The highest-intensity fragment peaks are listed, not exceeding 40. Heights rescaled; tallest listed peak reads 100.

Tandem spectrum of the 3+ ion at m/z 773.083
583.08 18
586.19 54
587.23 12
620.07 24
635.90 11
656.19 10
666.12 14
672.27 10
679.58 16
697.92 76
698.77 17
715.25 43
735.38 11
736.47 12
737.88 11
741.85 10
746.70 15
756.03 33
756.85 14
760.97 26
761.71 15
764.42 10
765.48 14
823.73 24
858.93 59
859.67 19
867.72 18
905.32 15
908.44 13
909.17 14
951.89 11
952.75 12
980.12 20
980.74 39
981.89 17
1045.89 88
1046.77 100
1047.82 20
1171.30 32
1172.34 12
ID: ILMGSVASYVMSN(+0.98)AHVPVTIVK, 65%
Observed mass: 2316.227 Da
Fragment assignments:
- 1045.89: y20(2+)
- 697.92: y20(3+)
- 858.93: y16(2+)
- 980.74: y19(2+)
- 823.73: y15(2+)
- 980.12: b19(2+)
- 908.44: y17(2+)
- 951.89: y18(2+)
- 672.27: b7

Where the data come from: Cleavage enzyme: trypsin. How were the ions fragmented? By CID. Fragments were measured at unit resolution, so match them within 0.5 m/z.